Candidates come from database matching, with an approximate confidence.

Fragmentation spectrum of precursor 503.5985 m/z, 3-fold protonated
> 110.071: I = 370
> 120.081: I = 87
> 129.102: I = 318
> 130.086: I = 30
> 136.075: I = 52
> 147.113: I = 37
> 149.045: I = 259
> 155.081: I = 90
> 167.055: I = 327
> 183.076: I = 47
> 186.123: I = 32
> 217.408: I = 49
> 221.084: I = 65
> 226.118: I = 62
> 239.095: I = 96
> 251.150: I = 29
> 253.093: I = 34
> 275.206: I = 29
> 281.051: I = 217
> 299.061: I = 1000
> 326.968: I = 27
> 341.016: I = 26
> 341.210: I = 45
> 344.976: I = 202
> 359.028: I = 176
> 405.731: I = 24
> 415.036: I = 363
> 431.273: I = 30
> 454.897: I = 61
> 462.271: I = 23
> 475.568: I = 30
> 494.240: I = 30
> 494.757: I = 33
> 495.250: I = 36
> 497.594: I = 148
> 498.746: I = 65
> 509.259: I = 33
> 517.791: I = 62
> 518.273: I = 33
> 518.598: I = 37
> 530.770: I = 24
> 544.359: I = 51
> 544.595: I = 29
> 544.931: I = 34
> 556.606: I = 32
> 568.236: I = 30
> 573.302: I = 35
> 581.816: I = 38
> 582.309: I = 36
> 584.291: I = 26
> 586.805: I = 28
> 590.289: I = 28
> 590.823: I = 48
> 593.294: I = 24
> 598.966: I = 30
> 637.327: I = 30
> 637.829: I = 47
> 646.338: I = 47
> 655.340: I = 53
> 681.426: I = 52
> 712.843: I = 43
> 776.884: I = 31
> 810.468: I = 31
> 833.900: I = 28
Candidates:
  QAEEQIEHLQRK - 0.99
Mods: none
Calculated monoisotopic mass: 1507.7743 Da
Precursor mass error: -0.4 ppm
Explained intensity: 27%
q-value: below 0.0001
Precursor neutral mass: 1507.774 Da
Order not fixed by the main ion series: Q1-A2, E4-Q5, Q10-R11
Fragment ions:
110.07 Imm-H
129.10 y1-H2O+
130.09 y1-NH3+
147.11 y1+
183.08 b2-NH3+
341.21 y5++
405.73 y6++
431.27 y3+
462.27 y7++
497.59 p-H2O+++
517.79 y8-NH3++
544.36 y4+
568.24 b5-H2O+
581.82 y9-H2O++
582.31 y9-NH3++
590.82 y9++
646.34 y10-H2O++
655.34 y10++
681.43 y5+
810.47 y6+

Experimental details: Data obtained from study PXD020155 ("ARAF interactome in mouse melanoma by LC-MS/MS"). This sample is of Mus musculus origin. Recorded for this sample: strain: NRAS-mutated mouse melanoma cells; material: cultured melanoma cells; medium: HAM F-12 with 10% fetal bovine serum; extract: anti-ARAF immunoprecipitation, on-bead tryptic digest. The peptides result from digestion with trypsin. The instrument in this experiment was Q Exactive HF-X; ions were fragmented by HCD.